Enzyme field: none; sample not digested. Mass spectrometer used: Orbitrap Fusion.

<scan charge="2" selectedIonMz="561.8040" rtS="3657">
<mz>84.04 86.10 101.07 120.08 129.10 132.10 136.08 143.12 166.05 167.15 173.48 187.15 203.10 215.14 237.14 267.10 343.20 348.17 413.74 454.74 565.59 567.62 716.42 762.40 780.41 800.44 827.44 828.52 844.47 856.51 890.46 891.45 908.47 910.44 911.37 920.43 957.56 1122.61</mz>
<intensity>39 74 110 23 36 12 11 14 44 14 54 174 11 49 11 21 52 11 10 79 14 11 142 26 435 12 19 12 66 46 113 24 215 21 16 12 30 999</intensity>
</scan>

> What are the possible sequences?
#1 TLQPRLFTM[+15.9949] | confident

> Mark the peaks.
166.05 y1 +M[+15.9949] | 267.10 y2 +T | 780.41 y6 | 908.47 y7 +Q | 454.74 y7 2+ | 215.14 b2 +TL | 343.20 b3 +Q | 856.51 b7 | 957.56 b8 +T | 203.10 y2-CH4SO | 716.42 y6-CH4SO | 762.40 y6-H2O | 844.47 y7-CH4SO | 890.46 y7-H2O | 891.45 y7-NH3 | 187.15 a2 | 828.52 a7 | 1122.61 prec | 84.04 immonium Q-NH3 | 86.10 immonium L/I | 101.07 immonium Q | 120.08 immonium F

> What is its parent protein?
Transformation/transcription domain-associated protein (TRRAP, Q9Y4A5), residues 1317 to 1325.

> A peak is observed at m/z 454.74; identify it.
The identity of the m/z 454.74 peak is y7 2+: the last 7 residues (QPRLFTM), charge 2+.